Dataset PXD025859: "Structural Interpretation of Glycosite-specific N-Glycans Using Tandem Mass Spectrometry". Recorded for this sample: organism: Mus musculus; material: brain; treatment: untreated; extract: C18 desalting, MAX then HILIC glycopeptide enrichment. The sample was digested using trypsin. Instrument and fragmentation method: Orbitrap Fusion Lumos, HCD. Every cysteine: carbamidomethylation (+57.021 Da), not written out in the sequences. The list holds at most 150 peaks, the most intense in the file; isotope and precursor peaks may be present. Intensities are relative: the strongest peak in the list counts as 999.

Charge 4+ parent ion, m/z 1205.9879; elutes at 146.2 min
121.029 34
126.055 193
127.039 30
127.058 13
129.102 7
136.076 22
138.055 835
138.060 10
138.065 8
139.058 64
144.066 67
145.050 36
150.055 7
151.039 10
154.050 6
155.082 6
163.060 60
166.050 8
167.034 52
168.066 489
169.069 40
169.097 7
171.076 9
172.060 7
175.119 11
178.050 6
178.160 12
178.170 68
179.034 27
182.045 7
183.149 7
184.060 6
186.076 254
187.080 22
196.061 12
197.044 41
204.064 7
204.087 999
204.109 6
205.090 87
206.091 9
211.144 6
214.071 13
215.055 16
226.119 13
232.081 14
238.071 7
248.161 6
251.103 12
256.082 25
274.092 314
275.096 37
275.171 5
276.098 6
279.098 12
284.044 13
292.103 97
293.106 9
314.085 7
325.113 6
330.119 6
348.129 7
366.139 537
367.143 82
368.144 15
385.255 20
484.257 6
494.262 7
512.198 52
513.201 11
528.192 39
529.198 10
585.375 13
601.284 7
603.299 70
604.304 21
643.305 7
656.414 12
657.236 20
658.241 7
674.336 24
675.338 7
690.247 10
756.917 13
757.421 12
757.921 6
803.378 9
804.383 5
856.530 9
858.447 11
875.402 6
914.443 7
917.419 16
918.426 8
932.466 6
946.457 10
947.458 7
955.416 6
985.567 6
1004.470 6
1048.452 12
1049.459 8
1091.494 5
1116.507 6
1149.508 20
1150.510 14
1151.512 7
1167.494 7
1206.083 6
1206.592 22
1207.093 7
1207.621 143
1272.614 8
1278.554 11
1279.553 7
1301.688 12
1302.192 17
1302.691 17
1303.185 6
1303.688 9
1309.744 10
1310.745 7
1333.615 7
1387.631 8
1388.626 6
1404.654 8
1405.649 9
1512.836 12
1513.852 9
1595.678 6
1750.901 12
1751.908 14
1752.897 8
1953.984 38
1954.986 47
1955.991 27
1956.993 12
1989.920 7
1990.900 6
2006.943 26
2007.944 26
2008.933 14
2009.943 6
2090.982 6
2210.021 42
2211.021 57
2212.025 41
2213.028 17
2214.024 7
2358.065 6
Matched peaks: 603.30: y5 | 674.34: y6 +A | 917.42: y8 +NE | 1048.45: y9 +M | 1149.51: y10 +T | 1278.55: y11 +E | 858.45: b8 | 129.10: y1-H2O | 138.06: HexNAc fragment oxonium | 144.07: HexNAc fragment oxonium | 168.07: HexNAc-2H2O oxonium | 186.08: HexNAc-H2O oxonium | 204.09: HexNAc oxonium | 274.09: NeuAc-H2O oxonium | 292.10: NeuAc oxonium | 366.14: HexHexNAc oxonium | 528.19: Hex2HexNAc oxonium | 657.24: HexHexNAcNeuAc oxonium | 2006.94: Y0 | 2210.02: Y1 | 169.10: internal-AP | 139.06: HexNAc fragment oxonium 13C | 169.07: HexNAc-2H2O oxonium 13C | 187.08: HexNAc-H2O oxonium 13C | 205.09: HexNAc oxonium 13C | 206.09: HexNAc oxonium 13C2 | 275.10: NeuAc-H2O oxonium 13C | 276.10: NeuAc-H2O oxonium 13C2 | 293.11: NeuAc oxonium 13C | 367.14: HexHexNAc oxonium 13C | 368.14: HexHexNAc oxonium 13C2 | 529.20: Hex2HexNAc oxonium 13C | 604.30: y5 13C | 658.24: HexHexNAcNeuAc oxonium 13C | 675.34: y6 13C | 918.43: y8 13C | 1049.46: y9 13C | 1150.51: y10 13C | 1151.51: y10 13C2 | 1279.55: y11 13C | 2007.94: Y0 13C | 2008.93: Y0 13C2 | 2009.94: Y0 13C3 | 2211.02: Y1 13C | 2212.03: Y1 13C2 | 2213.03: Y1 13C3
Peptide: AVISMLNETMNEAPEETK with an N-glycan of about 2814 Da, composition not settled
ID confidence: 0.90
Competing matches: none
Observed mass: 4819.922 Da